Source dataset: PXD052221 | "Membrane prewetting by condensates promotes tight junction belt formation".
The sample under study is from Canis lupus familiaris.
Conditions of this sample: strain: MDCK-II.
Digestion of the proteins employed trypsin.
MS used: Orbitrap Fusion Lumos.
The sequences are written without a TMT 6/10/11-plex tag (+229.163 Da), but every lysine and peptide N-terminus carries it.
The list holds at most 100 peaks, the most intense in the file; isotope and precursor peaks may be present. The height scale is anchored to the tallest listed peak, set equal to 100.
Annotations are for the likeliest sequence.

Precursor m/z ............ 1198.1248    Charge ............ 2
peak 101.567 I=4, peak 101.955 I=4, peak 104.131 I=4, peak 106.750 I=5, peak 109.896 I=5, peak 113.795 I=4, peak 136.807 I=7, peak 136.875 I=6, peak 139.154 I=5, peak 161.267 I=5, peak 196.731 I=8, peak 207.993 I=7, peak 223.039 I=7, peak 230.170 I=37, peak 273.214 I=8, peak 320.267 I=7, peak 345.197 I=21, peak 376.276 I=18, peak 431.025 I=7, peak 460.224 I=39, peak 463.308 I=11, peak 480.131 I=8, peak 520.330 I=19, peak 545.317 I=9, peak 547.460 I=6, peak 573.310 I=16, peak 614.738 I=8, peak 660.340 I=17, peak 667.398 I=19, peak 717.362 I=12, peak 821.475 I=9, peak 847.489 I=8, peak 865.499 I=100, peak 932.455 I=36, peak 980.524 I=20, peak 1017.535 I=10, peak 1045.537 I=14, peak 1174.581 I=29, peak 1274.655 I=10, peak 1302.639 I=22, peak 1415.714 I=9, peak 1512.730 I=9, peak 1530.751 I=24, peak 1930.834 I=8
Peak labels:
m/z 376.276: y1 +K
m/z 463.308: y2 +S
m/z 520.330: y3 +G
m/z 667.398: y4 +F
m/z 865.499: y6 +PT
m/z 980.524: y7 +D
m/z 345.197: b1 +D
m/z 460.224: b2 +D
m/z 573.310: b3 +L
m/z 660.340: b4 +S
m/z 717.362: b5 +G
m/z 932.455: b7 +TN
m/z 1045.537: b8 +L
m/z 1174.581: b9 +E
m/z 1302.639: b10 +Q
m/z 1415.714: b11 +I
m/z 1530.751: b12 +D
m/z 847.489: y6-H2O
m/z 1512.730: b12-H2O
m/z 545.317: a3
m/z 1017.535: a8
m/z 230.170: cleaved tag
Call: DDLSGTNLEQIDPTFGSK (confidence 99%)
Elemental formula: C98[13C]8H169N23[15N]2O37
Precursor mass error: +1.3 ppm
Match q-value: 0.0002
Order taken from the database: T6-N7, P13-T14